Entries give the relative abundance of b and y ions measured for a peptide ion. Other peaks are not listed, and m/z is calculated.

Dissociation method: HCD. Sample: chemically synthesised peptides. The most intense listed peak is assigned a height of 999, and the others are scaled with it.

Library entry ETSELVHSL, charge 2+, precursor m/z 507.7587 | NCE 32
110.07 370 immonium H
132.10 160 y1
219.13 220 y2
231.10 100 b2
318.13 20 b3
356.19 999 y3
443.24 30 y8^2
455.26 350 y4
568.35 509 y5
697.39 210 y6
784.42 440 y7
885.47 60 y8

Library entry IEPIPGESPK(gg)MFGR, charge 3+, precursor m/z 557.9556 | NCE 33
175.12 20 y1
232.14 30 y2
243.13 190 b2
340.19 20 b3
379.21 50 y3
425.22 140 y6^2
468.74 40 y7^2
510.25 80 y4
533.26 10 y8^2
561.77 30 y9^2
610.30 999 y10^2
666.84 30 y11^2
715.37 20 y12^2
752.39 30 y5
849.44 170 y6
936.47 120 y7
1065.51 40 y8
1122.54 90 y9
1219.59 260 y10

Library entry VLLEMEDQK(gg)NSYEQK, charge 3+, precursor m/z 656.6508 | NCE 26
147.11 60 y1
213.16 360 b2
275.17 60 y2
326.24 50 b3
404.21 60 y3
455.29 20 b4
567.28 60 y4
569.78 20 y8^2
627.29 50 y9^2
654.31 90 y5
691.81 60 y10^2
757.33 310 y11^2
768.35 130 y6
821.85 320 y12^2
878.40 999 y13^2
934.94 230 y14^2
1010.49 80 y7
1138.55 40 y8
1253.58 70 y9
1382.62 40 y10

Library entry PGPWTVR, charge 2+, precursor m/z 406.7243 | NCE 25
155.08 220 b2
175.12 50 y1
274.19 30 y2
329.69 999 y5^2
358.20 110 y6^2
375.24 170 y3
561.31 230 y4
658.37 490 y5
715.39 899 y6

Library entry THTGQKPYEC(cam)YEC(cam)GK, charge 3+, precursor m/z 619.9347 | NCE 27
204.13 30 y2
239.11 470 b2
340.16 70 b3
364.16 60 y3
408.65 10 y6^2
457.23 20 b8^2
493.21 20 y4
521.75 10 b9^2
525.24 20 b5
603.23 120 y9^2
653.34 40 b6
656.27 40 y5
667.28 60 y10^2
747.82 20 b12^2
759.82 230 y12^2
810.35 999 y13^2
816.30 70 y6
856.35 30 b14^2
878.87 10 y14^2
945.34 50 y7
1108.41 40 y8
1205.46 200 y9

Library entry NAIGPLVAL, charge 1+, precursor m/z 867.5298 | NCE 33
132.10 30 y1
186.09 959 b2
203.14 110 y2
299.17 999 b3
302.21 320 y3
356.19 410 b4
415.29 30 y4
453.25 220 b5
512.34 769 y5
566.33 370 b6
569.37 270 y6
665.40 300 b7
682.45 80 y7
736.44 90 b8
753.49 10 y8

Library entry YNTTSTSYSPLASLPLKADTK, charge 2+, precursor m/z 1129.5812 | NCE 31
248.16 310 y2
278.11 300 b2
363.19 110 y3
379.16 170 b3
434.22 180 y4
480.21 40 b4
562.32 190 y5
772.46 999 y7
885.54 180 y8
972.57 310 y9
991.03 40 y19^2
1043.61 200 y10
1156.69 30 y11
1253.75 929 y12
1340.78 490 y13
1503.84 280 y14
1590.87 280 y15
1691.92 110 y16
1778.95 120 y17

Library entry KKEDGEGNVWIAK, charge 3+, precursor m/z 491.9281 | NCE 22
129.10 100 b2^2
147.11 160 y1
218.15 270 y2
251.14 60 b4^2
259.16 60 y4^2
308.69 110 y5^2
331.23 200 y3
344.17 280 b6^2
365.72 50 y6^2
372.68 100 b7^2
386.24 20 b3
394.23 90 y7^2
429.70 200 b8^2
479.24 460 b9^2
487.26 60 y9^2
501.27 90 b4
517.31 999 y4
558.29 80 b5
572.28 140 b10^2
616.38 290 y5
628.82 180 b11^2
664.34 190 b12^2
673.34 130 y12^2
687.33 150 b6
730.42 130 y6
744.35 60 b7
787.45 320 y7
858.40 100 b8
916.49 10 y8
957.46 40 b9
973.51 30 y9

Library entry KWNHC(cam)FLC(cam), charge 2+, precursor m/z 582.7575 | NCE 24
179.05 999 y1
292.13 290 y2
315.18 30 b2
363.66 20 b5^2
429.22 40 b3
437.19 230 b6^2
439.20 50 y3
493.74 919 b7^2
518.71 10 y7^2
566.28 150 b4
599.23 90 y4
726.31 80 b5
736.29 80 y5
850.33 50 y6
873.38 190 b6
986.47 480 b7
1036.41 90 y7

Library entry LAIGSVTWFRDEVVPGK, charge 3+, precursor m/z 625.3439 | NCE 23
147.11 10 y1
185.13 420 b2
298.21 70 b3
301.19 280 y3
355.23 30 b4
400.26 20 y4
523.79 20 y9^2
616.82 50 y10^2
667.35 120 y11^2
716.88 90 y12^2
760.40 190 y13^2
788.91 999 y14^2
845.45 989 y15^2
880.97 260 y16^2

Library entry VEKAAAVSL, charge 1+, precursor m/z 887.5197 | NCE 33
219.13 70 y2
229.12 220 b2
357.21 170 b3
428.25 589 b4
499.29 529 b5
570.32 999 b6
659.41 190 y7
669.39 909 b7
756.43 230 b8

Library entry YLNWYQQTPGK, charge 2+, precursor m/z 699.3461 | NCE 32
147.11 80 y1
204.13 150 y2
277.15 450 b2
301.19 999 y3
391.20 380 b3
402.23 290 y4
504.25 10 y8^2
530.29 130 y5
561.27 20 y9^2
577.28 60 b4
658.35 230 y6
740.34 20 b5
821.42 579 y7
868.40 10 b6
1007.49 240 y8
1097.51 10 b8
1121.54 350 y9
1234.62 30 y10

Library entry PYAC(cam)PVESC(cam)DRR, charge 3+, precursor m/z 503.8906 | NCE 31
166.11 90 y2^2
175.12 50 y1
261.12 140 b2
331.22 140 y2
332.16 60 b3
347.16 50 y5^2
446.25 20 y3
461.21 10 y7^2
492.19 40 b4
509.74 300 y8^2
589.76 240 y9^2
625.27 999 y10^2
693.31 20 y5
706.81 789 y11^2
1018.47 20 y8

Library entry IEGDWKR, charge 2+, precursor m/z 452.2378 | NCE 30
175.12 140 y1
243.13 230 b2
303.21 20 y2
331.17 120 y5^2
395.70 130 y6^2
489.29 210 y3
604.32 60 y4
661.34 999 y5
790.38 719 y6